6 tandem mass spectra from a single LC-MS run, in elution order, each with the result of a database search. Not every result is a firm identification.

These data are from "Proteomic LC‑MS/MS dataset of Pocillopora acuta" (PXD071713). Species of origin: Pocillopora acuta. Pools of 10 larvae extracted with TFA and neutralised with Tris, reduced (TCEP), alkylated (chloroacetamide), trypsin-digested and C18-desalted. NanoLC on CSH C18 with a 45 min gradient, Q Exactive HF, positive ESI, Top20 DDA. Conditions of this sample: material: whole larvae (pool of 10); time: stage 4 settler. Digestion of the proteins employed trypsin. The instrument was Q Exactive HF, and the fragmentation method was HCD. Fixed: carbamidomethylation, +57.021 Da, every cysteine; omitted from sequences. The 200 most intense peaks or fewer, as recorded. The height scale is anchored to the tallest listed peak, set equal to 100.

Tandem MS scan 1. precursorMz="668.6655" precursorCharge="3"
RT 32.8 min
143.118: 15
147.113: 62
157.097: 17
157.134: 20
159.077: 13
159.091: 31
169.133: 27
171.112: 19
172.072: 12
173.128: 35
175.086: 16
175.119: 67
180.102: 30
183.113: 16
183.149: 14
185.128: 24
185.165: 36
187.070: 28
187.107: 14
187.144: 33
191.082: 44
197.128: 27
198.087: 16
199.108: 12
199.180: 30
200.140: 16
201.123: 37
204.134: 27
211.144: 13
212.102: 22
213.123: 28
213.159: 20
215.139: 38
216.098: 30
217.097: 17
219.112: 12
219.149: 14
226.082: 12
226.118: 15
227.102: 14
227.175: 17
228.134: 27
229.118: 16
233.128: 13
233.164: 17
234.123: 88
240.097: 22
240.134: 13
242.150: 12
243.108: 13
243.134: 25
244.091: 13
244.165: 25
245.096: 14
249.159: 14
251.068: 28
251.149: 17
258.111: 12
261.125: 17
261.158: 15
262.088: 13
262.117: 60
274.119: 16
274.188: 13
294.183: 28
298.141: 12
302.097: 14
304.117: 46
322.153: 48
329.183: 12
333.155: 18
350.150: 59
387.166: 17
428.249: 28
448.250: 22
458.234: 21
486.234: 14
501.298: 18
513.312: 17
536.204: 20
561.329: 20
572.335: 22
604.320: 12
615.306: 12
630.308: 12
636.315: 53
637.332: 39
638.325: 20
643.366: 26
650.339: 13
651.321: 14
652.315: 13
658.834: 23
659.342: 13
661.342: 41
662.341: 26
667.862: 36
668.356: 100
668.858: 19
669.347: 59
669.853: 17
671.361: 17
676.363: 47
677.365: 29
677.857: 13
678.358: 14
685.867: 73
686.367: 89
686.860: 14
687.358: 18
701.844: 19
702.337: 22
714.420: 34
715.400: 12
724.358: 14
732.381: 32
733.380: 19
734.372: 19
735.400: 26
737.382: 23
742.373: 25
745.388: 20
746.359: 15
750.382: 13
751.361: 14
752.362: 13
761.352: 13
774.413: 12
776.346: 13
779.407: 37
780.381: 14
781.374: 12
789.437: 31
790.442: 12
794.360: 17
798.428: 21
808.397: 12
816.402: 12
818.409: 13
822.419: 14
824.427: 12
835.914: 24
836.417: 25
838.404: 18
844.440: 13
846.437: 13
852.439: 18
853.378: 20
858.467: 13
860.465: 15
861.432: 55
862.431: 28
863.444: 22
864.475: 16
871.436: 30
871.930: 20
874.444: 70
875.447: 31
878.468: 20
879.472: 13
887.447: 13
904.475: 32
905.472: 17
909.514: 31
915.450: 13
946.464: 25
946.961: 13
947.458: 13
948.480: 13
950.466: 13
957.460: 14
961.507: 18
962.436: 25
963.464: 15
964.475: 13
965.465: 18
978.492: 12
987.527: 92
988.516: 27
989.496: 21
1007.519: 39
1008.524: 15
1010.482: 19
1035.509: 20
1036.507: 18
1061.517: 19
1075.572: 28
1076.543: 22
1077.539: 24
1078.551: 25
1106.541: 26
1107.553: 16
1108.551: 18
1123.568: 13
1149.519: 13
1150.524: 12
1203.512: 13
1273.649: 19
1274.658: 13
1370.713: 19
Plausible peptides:
1. NFAGNEPPVGLRDPMNFK as its M+1 isotope, 0.90
Fragment assignments:
147.11 → y1
234.12 → a2
245.10 → b2-NH3
262.12 → b2
294.18 → y2
333.16 → b3
636.32 → y5
637.33 → y11^2
685.87 → y12^2
686.37 → y12^2 13C
724.36 → b14-NH3^2
750.38 → y13^2
835.91 → y15^2
836.42 → y15^2 13C
871.44 → y16^2
871.93 → y16^2 13C
965.47 → b10-H2O
1077.54 → y9
1078.55 → b11-H2O
1273.65 → y11
1274.66 → y11 13C
1370.71 → y12

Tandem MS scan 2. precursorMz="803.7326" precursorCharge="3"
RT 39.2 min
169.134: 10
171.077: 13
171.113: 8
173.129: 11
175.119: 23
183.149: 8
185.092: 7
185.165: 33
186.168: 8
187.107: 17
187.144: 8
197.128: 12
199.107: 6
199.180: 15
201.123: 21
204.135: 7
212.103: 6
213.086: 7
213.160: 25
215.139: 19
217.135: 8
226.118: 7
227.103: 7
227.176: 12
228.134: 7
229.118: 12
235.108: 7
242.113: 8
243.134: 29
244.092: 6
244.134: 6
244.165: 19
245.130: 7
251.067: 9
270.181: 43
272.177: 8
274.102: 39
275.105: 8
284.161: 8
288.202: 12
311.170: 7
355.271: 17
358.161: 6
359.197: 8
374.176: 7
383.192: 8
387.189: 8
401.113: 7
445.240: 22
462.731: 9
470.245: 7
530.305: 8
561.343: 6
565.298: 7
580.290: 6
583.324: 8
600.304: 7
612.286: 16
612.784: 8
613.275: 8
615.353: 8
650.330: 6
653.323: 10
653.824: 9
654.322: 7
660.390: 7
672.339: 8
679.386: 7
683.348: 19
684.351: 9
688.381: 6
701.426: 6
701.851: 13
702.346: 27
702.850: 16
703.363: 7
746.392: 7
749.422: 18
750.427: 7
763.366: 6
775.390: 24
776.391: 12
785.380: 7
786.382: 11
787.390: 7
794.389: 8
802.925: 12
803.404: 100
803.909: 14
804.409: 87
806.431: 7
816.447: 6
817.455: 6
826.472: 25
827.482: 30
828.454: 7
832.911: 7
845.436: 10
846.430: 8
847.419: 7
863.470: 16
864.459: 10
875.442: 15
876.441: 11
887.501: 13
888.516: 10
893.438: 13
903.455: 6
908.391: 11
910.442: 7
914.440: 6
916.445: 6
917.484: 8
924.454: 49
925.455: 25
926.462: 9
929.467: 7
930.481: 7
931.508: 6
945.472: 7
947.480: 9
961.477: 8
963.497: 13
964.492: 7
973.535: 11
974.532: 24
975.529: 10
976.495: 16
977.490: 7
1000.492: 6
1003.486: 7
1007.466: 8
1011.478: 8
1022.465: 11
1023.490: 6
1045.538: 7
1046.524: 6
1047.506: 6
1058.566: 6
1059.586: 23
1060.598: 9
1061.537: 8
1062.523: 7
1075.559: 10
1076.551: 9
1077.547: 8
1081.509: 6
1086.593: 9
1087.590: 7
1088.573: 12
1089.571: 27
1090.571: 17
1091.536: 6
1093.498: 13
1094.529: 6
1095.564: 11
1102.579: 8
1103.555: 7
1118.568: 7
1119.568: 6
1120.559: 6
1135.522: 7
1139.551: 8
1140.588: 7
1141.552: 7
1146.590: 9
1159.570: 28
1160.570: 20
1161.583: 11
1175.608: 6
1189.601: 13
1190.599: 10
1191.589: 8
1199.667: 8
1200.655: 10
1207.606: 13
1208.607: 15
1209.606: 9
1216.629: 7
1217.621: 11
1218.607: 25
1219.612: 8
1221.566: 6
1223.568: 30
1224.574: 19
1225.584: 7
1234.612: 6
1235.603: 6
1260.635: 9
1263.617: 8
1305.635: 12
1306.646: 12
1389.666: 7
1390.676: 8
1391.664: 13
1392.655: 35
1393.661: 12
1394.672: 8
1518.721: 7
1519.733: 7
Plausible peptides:
1. IEMLTSTIEEASQVEYLHSAR as its M+2 isotope, 0.60
2. something else, 0.40
Fragment assignments:
175.12 → y1
215.14 → a2
243.13 → b2
374.18 → b3
470.25 → y4
583.32 → y5
746.39 → y6
875.44 → y7
876.44 → y7 13C
910.44 → y16^2
1000.49 → b9-H2O
1081.51 → b19^2
1102.58 → y9
1189.60 → y10
1190.60 → a11
1218.61 → b11
1219.61 → b11 13C
1260.64 → y11
1305.64 → b12
1306.65 → b12 13C
1389.67 → y12
1390.68 → y12 13C
1518.72 → y13
1519.73 → y13 13C

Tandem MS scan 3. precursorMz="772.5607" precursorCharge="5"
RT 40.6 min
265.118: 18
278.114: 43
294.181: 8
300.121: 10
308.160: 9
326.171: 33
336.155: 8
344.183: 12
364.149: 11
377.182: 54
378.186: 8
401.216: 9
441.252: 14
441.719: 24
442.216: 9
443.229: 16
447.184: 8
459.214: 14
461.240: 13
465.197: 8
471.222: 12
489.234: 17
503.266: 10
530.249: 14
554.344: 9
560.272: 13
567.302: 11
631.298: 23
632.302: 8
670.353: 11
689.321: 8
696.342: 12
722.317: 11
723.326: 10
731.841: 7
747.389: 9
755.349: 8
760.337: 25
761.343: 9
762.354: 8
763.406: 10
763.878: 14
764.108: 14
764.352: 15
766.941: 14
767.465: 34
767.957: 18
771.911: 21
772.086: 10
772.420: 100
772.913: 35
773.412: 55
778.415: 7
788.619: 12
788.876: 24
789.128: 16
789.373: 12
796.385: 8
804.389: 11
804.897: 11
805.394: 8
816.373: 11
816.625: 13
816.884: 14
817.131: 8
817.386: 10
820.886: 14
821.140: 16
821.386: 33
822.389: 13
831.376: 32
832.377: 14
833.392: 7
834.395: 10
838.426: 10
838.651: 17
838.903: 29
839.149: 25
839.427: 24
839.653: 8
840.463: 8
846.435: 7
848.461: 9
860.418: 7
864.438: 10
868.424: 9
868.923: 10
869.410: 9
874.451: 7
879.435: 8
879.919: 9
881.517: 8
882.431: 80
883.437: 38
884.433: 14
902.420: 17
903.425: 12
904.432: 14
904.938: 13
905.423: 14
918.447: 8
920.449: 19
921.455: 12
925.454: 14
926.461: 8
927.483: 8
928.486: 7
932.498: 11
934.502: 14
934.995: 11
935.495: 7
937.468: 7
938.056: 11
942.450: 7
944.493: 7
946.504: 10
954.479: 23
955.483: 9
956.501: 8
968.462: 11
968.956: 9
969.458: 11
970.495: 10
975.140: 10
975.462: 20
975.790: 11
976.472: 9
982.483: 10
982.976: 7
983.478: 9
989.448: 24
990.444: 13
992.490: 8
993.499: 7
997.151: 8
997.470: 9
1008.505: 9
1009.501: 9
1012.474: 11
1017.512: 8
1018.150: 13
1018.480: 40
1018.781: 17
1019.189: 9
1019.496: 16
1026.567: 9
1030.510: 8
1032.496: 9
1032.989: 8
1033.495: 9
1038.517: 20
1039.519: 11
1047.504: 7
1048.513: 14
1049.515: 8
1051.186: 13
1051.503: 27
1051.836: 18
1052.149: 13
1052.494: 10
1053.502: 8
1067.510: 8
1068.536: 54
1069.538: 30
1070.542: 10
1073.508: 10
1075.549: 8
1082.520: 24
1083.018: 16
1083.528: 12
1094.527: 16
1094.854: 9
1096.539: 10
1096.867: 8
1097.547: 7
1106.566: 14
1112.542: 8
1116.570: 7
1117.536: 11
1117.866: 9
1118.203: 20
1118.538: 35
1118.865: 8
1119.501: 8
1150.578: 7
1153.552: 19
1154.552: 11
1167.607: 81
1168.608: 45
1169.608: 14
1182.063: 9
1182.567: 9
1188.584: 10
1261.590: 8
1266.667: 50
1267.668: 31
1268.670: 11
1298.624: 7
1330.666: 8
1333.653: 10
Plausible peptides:
1. ELTYAEVETDEQLRELEHQVQEAQSAAETAHM[Oxidation]R as its M+1 isotope, 0.60
2. ELTYAEVETDEQ[Deamidated]LRELEHQVQEAQSAAETAHM[Oxidation]R, 0.15
3. something else, 0.25
Fragment assignments under the best match:
326.17 → b3-H2O
344.18 → b3
459.21 → y3
489.23 → b4-H2O
530.25 → y4
560.27 → b5-H2O
567.30 → y5-CH4SO
631.30 → y5
632.30 → y5 13C
689.32 → b6-H2O
696.34 → y6-CH4SO
760.34 → y6
761.34 → y6 13C
764.35 → y14-NH3^2
831.38 → y7
832.38 → y7 13C
902.42 → y8
903.43 → y8 13C
904.43 → y8 13C2
905.42 → y16^2
925.45 → y9-CH4SO
926.46 → y9-CH4SO 13C
975.14 → y25^3
989.45 → y9
990.44 → y9 13C
1018.15 → y26^3
1018.48 → b9-H2O

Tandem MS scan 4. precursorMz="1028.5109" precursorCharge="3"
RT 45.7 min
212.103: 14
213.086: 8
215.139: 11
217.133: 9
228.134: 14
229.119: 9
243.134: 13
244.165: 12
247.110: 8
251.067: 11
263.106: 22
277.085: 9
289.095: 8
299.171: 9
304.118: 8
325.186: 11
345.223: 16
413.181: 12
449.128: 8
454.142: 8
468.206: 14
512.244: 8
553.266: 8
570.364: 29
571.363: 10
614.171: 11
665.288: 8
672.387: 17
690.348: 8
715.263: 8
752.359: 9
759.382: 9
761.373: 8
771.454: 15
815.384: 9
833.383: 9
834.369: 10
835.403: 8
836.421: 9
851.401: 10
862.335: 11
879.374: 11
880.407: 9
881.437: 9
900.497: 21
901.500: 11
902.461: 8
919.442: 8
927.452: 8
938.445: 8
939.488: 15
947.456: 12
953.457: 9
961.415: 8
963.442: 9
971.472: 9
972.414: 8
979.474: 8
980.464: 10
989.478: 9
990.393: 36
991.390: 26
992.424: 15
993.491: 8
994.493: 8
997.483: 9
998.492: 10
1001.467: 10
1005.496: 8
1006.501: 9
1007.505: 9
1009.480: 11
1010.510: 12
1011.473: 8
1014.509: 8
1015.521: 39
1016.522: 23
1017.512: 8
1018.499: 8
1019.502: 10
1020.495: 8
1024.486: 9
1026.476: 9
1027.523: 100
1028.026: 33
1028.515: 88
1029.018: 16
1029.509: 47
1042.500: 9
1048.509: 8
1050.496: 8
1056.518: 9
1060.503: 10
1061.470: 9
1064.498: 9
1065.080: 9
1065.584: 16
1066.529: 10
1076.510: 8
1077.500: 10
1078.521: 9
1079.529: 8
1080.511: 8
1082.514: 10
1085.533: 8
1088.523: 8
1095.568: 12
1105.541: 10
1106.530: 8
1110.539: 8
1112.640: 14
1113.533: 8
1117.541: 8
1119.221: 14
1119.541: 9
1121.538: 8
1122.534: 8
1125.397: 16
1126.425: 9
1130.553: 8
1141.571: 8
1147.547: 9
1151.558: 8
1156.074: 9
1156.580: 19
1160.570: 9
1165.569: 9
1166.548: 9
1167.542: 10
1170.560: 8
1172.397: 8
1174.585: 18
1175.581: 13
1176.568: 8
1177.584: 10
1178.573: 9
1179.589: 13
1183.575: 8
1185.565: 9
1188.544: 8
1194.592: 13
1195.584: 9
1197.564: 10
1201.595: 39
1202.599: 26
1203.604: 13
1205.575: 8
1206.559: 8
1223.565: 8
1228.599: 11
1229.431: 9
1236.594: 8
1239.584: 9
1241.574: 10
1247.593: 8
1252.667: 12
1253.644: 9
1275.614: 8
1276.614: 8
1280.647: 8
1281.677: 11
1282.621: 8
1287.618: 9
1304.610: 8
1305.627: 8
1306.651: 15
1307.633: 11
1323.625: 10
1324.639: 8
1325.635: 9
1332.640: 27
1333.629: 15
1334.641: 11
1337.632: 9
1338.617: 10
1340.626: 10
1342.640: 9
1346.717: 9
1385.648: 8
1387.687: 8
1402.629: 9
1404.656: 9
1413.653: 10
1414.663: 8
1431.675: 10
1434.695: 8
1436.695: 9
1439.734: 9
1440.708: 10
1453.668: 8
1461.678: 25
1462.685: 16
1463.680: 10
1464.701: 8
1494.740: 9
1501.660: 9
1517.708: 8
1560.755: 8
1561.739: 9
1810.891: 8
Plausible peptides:
1. AILESAGKPFYEQSVEMWDEVNNVGLR as its M+2 isotope, 0.90
Fragment assignments:
345.22 → y3
672.39 → y6
761.37 → b14^2
771.45 → y7
815.38 → y14-H2O^2
900.50 → y8
901.50 → y8 13C
998.49 → y9-NH3
1015.52 → y9
1016.52 → y9 13C
1082.51 → b19-H2O^2
1147.55 → y19-H2O^2
1183.58 → y10-H2O
1201.60 → y10
1202.60 → y10 13C
1203.60 → y10 13C2
1205.58 → b21^2
1275.61 → y22-H2O^2
1306.65 → b12
1332.64 → y11
1440.71 → y25-NH3^2
1461.68 → y12
1462.69 → y12 13C
1463.68 → y12 13C2
1560.76 → y13

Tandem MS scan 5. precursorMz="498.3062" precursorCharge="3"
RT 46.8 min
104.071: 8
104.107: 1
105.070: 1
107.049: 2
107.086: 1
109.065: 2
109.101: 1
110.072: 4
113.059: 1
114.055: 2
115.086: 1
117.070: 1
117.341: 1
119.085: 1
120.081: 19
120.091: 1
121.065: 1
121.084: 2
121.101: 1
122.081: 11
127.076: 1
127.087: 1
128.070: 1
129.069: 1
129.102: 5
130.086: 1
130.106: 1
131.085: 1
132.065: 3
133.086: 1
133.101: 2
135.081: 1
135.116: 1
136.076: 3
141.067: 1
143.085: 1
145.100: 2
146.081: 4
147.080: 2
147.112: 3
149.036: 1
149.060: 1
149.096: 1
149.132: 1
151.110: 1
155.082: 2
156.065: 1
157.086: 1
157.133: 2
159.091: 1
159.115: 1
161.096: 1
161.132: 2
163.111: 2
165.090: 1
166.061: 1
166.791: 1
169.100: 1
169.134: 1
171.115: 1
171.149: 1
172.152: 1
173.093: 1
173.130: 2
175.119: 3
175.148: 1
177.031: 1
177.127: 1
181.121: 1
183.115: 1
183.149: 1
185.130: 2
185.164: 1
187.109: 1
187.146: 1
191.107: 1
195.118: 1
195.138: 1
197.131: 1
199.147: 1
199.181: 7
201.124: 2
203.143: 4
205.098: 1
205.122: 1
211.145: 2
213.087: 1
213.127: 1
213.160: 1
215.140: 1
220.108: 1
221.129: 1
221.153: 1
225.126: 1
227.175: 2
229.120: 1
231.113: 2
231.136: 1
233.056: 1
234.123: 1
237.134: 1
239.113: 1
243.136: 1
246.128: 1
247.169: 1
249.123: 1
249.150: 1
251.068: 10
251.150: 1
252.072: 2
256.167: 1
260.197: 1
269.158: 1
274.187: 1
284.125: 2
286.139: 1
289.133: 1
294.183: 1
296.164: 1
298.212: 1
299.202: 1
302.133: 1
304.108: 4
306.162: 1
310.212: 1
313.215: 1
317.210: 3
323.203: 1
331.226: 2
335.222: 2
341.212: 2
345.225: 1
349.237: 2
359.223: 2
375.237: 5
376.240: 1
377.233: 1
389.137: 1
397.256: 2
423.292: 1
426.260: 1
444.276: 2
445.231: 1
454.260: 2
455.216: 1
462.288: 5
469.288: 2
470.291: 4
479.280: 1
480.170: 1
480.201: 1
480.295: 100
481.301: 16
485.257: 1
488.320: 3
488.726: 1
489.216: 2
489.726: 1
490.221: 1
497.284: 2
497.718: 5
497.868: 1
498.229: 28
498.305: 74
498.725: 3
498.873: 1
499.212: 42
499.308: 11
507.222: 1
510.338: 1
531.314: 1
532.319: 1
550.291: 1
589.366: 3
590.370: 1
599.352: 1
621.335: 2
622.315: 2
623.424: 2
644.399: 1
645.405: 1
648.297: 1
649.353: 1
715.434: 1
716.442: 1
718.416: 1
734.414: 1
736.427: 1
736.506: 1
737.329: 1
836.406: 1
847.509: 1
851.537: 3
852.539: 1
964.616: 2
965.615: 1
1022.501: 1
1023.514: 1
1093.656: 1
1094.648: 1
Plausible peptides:
1. IIATEIDILLHLK as its M+1 isotope, 0.75
2. something else, 0.25
Fragment assignments:
110.07 → immonium H
129.10 → y1-H2O
130.09 → y1-NH3
130.11 → y1-H2O 13C
147.11 → y1
199.18 → a2
227.18 → b2
260.20 → y2
298.21 → b3
397.26 → y3
510.34 → y4
623.42 → y5
736.51 → y6
851.54 → y7
852.54 → y7 13C
964.62 → y8
965.62 → y8 13C
1093.66 → y9

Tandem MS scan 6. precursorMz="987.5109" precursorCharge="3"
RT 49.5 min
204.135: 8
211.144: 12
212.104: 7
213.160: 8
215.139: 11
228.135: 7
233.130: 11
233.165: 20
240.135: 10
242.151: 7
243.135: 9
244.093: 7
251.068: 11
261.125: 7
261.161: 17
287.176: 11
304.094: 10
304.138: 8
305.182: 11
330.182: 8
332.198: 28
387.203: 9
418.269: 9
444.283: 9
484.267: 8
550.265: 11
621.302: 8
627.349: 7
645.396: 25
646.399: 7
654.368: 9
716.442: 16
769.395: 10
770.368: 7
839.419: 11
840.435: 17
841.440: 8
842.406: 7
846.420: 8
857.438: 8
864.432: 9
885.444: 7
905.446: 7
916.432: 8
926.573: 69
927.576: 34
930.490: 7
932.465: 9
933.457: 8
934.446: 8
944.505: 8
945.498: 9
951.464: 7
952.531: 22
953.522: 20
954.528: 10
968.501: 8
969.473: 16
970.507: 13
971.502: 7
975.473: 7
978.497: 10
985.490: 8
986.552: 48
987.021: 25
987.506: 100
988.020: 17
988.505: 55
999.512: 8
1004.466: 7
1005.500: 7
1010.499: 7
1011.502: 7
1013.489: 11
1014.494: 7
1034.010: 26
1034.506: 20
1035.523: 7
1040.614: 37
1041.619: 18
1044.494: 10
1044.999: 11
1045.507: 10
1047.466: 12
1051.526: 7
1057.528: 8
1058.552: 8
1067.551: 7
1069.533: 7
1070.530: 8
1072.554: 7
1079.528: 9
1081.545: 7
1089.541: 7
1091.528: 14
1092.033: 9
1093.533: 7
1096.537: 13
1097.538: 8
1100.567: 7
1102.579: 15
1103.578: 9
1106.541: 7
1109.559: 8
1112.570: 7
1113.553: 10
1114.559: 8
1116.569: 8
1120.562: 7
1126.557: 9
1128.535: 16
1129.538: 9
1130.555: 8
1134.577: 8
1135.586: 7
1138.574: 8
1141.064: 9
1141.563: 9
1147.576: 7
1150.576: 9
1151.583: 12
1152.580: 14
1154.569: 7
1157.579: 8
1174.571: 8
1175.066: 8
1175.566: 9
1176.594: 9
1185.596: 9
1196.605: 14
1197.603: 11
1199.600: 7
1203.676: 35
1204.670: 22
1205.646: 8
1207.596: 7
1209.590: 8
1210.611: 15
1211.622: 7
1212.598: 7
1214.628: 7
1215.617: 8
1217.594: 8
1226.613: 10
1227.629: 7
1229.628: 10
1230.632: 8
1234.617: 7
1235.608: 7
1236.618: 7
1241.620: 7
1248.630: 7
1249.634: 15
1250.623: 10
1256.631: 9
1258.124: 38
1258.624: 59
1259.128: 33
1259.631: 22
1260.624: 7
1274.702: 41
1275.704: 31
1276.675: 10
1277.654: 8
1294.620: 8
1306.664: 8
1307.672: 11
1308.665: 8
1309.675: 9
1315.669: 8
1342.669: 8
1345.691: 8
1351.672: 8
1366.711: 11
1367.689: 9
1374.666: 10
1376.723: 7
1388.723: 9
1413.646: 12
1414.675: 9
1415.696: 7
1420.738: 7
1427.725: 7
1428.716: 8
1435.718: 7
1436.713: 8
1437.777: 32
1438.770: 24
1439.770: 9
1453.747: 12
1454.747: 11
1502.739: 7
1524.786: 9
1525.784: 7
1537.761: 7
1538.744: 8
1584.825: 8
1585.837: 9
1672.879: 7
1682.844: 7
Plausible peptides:
1. LAFLPPEPTYSLQDLGDGTFGLHLTEK as its M+1 isotope, 0.75
2. something else, 0.25
Fragment assignments:
332.20 → b3
627.35 → y5
944.51 → y8
1096.54 → y20^2
1102.58 → y10
1103.58 → y10 13C
1199.60 → y11-H2O
1209.59 → y22^2
1217.59 → y11
1226.61 → b23-H2O^2
1235.61 → b23^2
1256.63 → y12-H2O
1258.12 → y23^2
1258.62 → y23^2 13C
1259.13 → y23^2 13C2
1259.63 → y23^2 13C3
1342.67 → b25^2
1414.68 → y26-H2O^2
1502.74 → y14